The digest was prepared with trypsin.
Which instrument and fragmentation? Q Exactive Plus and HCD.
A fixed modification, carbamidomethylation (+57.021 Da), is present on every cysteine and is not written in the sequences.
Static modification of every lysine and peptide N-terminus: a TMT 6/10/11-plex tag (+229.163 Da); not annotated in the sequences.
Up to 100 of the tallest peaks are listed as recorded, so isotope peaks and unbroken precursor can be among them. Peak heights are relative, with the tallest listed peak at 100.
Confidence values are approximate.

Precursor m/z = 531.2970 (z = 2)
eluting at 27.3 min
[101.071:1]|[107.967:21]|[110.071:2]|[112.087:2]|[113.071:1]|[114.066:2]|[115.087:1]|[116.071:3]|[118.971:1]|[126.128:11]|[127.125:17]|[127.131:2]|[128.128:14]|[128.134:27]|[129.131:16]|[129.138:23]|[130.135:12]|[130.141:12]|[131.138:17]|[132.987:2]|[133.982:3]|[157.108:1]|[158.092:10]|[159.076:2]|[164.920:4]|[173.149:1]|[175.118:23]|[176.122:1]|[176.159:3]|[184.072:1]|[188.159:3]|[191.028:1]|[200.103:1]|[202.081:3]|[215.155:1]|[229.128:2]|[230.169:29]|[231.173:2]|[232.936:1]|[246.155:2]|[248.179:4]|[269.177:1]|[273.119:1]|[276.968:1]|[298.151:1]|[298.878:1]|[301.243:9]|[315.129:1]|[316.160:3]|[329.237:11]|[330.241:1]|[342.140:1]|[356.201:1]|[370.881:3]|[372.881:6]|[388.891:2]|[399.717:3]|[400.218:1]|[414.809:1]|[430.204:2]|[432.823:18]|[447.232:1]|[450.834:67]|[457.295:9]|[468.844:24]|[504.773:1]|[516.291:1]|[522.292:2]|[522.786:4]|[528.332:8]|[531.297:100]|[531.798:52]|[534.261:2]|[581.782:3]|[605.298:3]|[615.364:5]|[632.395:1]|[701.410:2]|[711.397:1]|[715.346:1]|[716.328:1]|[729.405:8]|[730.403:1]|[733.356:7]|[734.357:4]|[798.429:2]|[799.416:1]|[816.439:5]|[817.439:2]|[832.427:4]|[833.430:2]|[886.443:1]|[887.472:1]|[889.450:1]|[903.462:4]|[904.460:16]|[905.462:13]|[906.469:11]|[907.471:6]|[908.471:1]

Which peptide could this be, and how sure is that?
#1 VQASNSAR: 0.99

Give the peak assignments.
175.118: y1; 246.155: y2; 447.232: y4; 534.261: y5; 605.298: y6; 733.356: y7; 329.237: b1; 457.295: b2; 528.332: b3; 615.364: b4; 729.405: b5; 816.439: b6; 887.472: b7; 157.108: y1-18; 158.092: y1-17; 229.128: y2-17; 316.160: y3-17; 430.204: y4-17; 715.346: y7-18; 716.328: y7-17; 711.397: b5-18; 798.429: b6-18; 799.416: b6-17; 301.243: a1; 701.410: a5; 522.292: p-18(2+); 522.786: p-17(2+); 531.297: p(2+); 273.119: int ASN; 101.071: imm Q; 112.087: imm R-17; 230.169: cleaved tag; 126.128: tag reporter; 127.125: tag reporter; 127.131: tag reporter; 128.128: tag reporter; 128.134: tag reporter; 129.131: tag reporter; 129.138: tag reporter; 130.135: tag reporter; 130.141: tag reporter; 131.138: tag reporter; 176.122: y1 M+1; 231.173: cleaved tag M+1; 330.241: b1 M+1; 531.798: p(2+) M+1; 730.403: b5 M+1; 734.357: y7 M+1; 817.439: b6 M+1

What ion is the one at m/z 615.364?
m/z 615.364 is b4: the first 4 residues (VQAS), charge 1+.

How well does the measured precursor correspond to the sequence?
-3.2 ppm, based on a calculated m/z of 531.2987.